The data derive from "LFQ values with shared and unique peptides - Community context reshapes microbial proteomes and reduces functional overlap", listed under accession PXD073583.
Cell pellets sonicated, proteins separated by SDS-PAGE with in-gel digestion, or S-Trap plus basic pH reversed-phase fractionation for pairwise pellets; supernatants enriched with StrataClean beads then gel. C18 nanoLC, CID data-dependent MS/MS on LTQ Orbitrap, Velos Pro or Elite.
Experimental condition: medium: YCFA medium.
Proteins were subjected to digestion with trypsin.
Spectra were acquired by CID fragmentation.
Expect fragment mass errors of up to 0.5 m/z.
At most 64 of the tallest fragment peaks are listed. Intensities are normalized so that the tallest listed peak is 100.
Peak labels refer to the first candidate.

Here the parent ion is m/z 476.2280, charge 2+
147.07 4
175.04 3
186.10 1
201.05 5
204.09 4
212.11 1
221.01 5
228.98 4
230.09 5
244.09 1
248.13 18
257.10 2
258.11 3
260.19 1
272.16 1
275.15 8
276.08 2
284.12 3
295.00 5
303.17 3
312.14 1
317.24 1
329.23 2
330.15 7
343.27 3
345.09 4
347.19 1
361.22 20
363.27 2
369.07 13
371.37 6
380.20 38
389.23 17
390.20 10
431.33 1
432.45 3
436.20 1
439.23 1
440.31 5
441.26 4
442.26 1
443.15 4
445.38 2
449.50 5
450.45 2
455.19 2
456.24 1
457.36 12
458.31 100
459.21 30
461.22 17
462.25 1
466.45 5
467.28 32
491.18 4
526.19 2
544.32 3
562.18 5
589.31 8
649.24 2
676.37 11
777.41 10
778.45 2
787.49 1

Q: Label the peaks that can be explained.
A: {"303.17": "y2 +QR", "390.20": "y3 +S", "461.22": "y4 +A", "589.31": "y5 +Q", "676.37": "y6 +S", "777.41": "y7 +T", "389.23": "y7^2", "276.08": "b3 +SST", "491.18": "b5 +SQ", "562.18": "b6 +A", "443.15": "y4-18", "380.20": "y7-18^2", "258.11": "b3-18", "345.09": "b4-18", "544.32": "b6-18", "147.07": "a2", "248.13": "a3", "467.28": "parent-18^2", "462.25": "y4+i", "778.45": "y7+i"}

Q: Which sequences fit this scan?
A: SSTSQASQR, probability 0.99

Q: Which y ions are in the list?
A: y2, y3, y4, y5, y6 and y7.

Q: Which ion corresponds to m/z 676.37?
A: For m/z 676.37, the assignment is y6: the last 6 residues (SQASQR), charge 1+.

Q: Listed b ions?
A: b3, b5 and b6.